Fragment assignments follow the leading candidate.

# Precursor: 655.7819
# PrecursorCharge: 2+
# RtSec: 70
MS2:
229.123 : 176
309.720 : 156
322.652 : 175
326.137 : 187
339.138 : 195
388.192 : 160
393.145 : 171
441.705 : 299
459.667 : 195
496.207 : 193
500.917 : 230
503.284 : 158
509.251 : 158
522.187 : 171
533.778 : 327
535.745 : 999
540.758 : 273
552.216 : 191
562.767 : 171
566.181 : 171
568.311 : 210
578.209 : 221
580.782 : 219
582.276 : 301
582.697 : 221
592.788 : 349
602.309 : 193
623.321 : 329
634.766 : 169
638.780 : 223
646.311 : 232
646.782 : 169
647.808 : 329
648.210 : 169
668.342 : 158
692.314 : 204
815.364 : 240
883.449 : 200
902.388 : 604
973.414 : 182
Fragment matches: 815.364 [y8], 902.388 [y9 +S], 973.414 [y10 +A], 535.745 [y11++ +P], 496.207 [b5], 646.782 [p-H2O++]
Top candidate: (-17.03)-QEPASGGGGTC(+71.04)HR (confidence 90%)
Modified residues: cyclisation to pyroglutamate on the N-terminus and propionamide on C11; Chemical formula: C51H79N19O20S; Calculated mass: 1309.5469 Da; Mass error: +1.8 ppm; Intensity explained: 25%; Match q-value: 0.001; Protein: Ephrin type-B receptor 6 (EPHB6, O15197); Stretches of unproven order: Q1-E2, G6-R13

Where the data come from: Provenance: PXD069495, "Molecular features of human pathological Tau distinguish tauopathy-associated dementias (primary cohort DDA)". The sample was prepared from Homo sapiens. Recorded for this sample: material: cerebral cortex; clinical group: chronic traumatic encephalopathy; extract: sarkosyl-insoluble fraction. Proteolysis was carried out with trypsin. Which instrument? timsTOF Pro.